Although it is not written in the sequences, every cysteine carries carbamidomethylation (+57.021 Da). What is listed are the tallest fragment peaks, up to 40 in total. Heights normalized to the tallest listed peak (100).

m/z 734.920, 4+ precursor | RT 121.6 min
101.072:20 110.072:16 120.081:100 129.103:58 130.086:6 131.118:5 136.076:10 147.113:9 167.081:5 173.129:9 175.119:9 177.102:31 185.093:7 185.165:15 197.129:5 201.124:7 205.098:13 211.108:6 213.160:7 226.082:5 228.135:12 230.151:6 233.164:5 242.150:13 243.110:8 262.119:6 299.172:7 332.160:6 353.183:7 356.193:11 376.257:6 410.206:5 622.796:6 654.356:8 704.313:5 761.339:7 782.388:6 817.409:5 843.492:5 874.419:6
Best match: VQQLQGLLQNQSLQLQEQEKLLTKK at M+1
Probability: 0.85
Runners-up: none of these (confidence 0.15)
Mods: none
Chemical formula: C128H223N37O41
Share of listed intensity explained: 29%
Bond coverage: 6 of 24
Order not shown by the fragments: V1-Q2, L4-G6, L7-Q11, S12-L22, T23-K24
Assignments:
101.072 20 Q immonium
110.072 16 ?
120.081 100 ?
129.103 58 y1-H2O
130.086 6 y1-NH3
131.118 5 ?
136.076 10 ?
147.113 9 y1
167.081 5 ?
173.129 9 ?
175.119 9 ?
177.102 31 ?
185.093 7 ?
185.165 15 ?
197.129 5 ?
201.124 7 ?
205.098 13 ?
211.108 6 b2-NH3
213.160 7 ?
226.082 5 ?
228.135 12 b2
230.151 6 ?
233.164 5 ?
242.150 13 ?
243.110 8 ?
262.119 6 ?
299.172 7 ?
332.160 6 ?
353.183 7 ?
356.193 11 b3
376.257 6 y3
410.206 5 ?
622.796 6 ?
654.356 8 b6
704.313 5 ?
761.339 7 ?
782.388 6 ?
817.409 5 ?
843.492 5 y14^2
874.419 6 ?

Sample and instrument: Organism of origin: Homo sapiens. Conditions of this sample: material: peripheral blood mononuclear cells; treatment: inflammatory stimulation; extract: nuclear proteins; method: Q Exactive LC-MS/MS. Proteolysis was carried out with trypsin. Frag. method: HCD.